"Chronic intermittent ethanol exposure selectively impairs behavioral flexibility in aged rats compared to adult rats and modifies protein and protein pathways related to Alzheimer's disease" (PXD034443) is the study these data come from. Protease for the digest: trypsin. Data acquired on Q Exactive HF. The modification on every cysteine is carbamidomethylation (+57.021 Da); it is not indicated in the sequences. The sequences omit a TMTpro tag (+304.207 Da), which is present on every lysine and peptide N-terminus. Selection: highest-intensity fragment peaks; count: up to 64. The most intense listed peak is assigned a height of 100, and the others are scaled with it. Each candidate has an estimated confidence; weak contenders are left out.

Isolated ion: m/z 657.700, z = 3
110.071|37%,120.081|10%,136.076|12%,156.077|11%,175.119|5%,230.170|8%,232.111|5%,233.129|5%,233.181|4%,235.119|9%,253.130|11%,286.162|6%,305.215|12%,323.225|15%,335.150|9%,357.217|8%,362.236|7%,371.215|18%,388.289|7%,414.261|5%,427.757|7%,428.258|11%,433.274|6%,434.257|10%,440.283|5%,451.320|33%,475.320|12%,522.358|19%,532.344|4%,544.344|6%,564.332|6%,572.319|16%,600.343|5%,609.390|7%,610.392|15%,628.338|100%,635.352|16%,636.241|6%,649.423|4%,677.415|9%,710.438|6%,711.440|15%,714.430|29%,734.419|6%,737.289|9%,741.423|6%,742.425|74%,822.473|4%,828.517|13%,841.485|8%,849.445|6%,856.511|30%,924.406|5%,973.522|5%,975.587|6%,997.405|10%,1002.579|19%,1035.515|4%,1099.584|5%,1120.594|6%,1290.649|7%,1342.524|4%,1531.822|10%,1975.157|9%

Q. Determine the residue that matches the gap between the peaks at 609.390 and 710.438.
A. The residue matching the gap of 101.048 is threonine (T), residue mass 101.048.

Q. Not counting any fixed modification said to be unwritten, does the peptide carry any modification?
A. No, none to report.

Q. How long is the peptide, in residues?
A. 12 residues.

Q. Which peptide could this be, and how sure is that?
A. EHGLIFMETSAK [99%]

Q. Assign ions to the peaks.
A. imm. H (110.071), imm. F (120.081), b(2)++ (286.162), intact tag (305.215), b(4)++ (371.215), b(5)++ (427.757), b(1)+ (434.257), y(1)+ (451.320), y(2)+ (522.358), a(3)+ (600.343), y(3)+ (609.390), b(3)+ (628.338), y(4)+ (710.438), b(4)+ (741.423), y(7)-H2O+ (1099.584)

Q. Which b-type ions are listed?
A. b1, b2, b3, b4 and b5.